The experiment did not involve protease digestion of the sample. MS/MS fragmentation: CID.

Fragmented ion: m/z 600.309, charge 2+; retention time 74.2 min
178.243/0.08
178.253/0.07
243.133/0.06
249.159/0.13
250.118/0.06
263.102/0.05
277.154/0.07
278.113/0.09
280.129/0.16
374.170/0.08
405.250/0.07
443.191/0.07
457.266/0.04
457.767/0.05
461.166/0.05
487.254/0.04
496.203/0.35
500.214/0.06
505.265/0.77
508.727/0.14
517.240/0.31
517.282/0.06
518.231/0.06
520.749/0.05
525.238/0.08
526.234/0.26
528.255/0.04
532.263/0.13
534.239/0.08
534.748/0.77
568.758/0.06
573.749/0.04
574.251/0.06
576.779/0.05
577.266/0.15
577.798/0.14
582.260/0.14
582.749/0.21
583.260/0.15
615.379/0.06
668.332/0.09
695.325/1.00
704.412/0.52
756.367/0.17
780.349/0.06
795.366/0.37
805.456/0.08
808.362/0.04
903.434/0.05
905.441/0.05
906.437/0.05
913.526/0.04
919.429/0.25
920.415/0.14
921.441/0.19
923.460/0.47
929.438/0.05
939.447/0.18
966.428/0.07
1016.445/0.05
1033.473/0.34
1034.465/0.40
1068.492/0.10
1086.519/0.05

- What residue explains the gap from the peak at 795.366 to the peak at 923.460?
  The interval measures 128.094 and matches lysine (K), residue mass 128.095.

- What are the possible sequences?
  IYKWITDNF - high

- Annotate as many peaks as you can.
  b5 (704.41), y7 (923.46), y6 (795.37), y4 (496.20), y2 (280.13), a2 (249.16), b6 (805.46), b2 (277.15), b3 (405.25), y7-NH3 (906.44), y8 (1086.52), y7-H2O (905.44), y2-NH3 (263.10)
Probably mixed in: NYLHLDYNF (2+), giving b2 (278.11), y3 (443.19), b4 (528.26), b6 (756.37), y6 (808.36), b7 (919.43), y7 (921.44), b8 (1033.47)